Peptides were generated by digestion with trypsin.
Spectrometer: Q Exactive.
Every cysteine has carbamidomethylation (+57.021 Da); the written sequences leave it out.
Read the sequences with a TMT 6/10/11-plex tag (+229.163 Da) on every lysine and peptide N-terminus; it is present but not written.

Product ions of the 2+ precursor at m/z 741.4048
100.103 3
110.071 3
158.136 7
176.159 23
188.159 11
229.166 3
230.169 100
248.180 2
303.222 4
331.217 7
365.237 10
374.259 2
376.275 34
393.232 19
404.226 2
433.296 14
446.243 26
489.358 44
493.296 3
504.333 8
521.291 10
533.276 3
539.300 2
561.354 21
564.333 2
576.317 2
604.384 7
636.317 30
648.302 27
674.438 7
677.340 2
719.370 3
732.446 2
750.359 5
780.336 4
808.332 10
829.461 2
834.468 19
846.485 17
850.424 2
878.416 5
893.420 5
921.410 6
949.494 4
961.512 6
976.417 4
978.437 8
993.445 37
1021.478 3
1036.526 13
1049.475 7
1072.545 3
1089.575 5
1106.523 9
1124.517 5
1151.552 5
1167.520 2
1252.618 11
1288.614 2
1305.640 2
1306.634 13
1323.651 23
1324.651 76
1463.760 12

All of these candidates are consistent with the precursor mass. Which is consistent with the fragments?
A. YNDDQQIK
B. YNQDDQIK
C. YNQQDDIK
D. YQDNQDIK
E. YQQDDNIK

D

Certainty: confident, 99%
Identified fragments: 230.169 whole tag; 365.237 a1; 376.275 y1; 393.232 b1; 489.358 y2; 493.296 a2; 521.291 b2; 604.384 y3; 636.317 b3; 732.446 y4; 750.359 b4; 829.461 y5-NH3; 846.485 y5; 850.424 a5; 878.416 b5; 961.512 y6; 976.417 b6-NH3; 993.445 b6; 1072.545 y7-NH3; 1089.575 y7; 1106.523 b7